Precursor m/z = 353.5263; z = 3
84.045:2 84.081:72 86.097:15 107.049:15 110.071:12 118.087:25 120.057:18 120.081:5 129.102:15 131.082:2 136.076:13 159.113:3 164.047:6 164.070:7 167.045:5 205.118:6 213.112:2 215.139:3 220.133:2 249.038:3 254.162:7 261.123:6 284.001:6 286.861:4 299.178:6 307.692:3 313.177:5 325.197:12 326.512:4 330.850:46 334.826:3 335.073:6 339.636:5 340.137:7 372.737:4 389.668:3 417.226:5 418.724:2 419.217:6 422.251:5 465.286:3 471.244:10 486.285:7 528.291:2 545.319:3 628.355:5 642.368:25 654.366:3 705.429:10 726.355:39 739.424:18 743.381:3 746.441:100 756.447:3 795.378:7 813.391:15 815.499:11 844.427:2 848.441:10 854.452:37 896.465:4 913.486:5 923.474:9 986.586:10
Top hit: KPRYPPDSV [confident, 99%]
Formula: C48H75N13O14
Calculated monoisotopic mass: 1057.5556 Da
Precursor error: +1.3 ppm
Intensity explained: 39%
Protein: Histone-lysine N-methyltransferase SMYD3 (SMYD3, Q9H7B4)
Residues: 94-102
Species: Homo sapiens
Residues the ladder does not order: K1-Y4
Peaks accounted for:
m/z 118.087: y1
m/z 205.118: y2
m/z 545.319: b4
m/z 642.368: b5
m/z 739.424: b6
m/z 854.452: b7
m/z 471.244: b8^2
m/z 528.291: b4-NH3
m/z 313.177: b5-NH3^2
m/z 418.724: b7-H2O^2
m/z 419.217: b7-NH3^2
m/z 923.474: b8-H2O
m/z 417.226: internal PRY
m/z 726.355: internal PRYPPD
m/z 84.081: imm K-NH3
m/z 136.076: imm Y

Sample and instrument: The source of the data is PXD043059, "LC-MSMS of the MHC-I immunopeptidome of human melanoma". The sample comes from Homo sapiens. Protease digestion: not performed. For these measurements the instrument was orbitrap.